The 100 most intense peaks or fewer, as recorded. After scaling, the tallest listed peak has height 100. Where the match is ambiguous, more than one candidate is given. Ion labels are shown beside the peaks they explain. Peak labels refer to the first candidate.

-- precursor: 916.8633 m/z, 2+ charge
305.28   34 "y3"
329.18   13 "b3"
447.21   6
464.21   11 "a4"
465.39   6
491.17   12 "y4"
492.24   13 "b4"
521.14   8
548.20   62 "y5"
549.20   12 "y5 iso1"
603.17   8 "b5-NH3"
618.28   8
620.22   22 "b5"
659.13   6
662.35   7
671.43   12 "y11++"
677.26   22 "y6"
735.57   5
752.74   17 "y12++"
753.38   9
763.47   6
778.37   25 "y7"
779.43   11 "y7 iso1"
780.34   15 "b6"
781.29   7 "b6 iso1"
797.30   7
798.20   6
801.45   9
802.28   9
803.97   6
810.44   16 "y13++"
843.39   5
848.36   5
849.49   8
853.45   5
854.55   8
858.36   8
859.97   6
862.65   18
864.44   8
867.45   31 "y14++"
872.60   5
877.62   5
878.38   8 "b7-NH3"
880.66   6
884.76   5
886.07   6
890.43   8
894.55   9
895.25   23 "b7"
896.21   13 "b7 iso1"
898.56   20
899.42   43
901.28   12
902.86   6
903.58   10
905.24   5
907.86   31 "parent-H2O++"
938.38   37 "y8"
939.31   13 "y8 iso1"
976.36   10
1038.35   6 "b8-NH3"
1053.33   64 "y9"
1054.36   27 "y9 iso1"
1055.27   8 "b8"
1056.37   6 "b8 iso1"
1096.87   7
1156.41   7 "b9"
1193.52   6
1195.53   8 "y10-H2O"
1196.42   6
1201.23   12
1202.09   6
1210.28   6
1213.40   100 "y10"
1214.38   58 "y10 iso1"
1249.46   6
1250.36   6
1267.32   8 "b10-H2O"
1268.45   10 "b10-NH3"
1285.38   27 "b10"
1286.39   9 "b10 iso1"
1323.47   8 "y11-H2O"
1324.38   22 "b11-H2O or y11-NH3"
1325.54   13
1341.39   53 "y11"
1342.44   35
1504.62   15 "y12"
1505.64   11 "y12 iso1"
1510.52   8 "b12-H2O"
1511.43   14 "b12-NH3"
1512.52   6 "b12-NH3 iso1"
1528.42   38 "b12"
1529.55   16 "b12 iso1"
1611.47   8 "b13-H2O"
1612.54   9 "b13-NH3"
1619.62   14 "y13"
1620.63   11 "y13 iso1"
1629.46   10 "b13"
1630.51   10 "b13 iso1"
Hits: {"VNDYQC[Carbamidomethyl]DC[Carbamidomethyl]TEGWTGK": 0.99}
Modifications: carbamidomethylation on C6 and carbamidomethylation on C8 | Molecular formula: C75H109N21O29S2 | Precursor error: -1.1 ppm | Matched intensity: 71% | Bonds covered: 13 of 14 | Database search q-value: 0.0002 | Stretches of unproven order: G14-K15

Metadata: The material is from Magallana gigas. Conditions of this sample: material: gill mitochondria; extract: phosphoprotein-enriched mitochondrial proteins. The protease here was trypsin. Fragment tolerance: 0.5 m/z.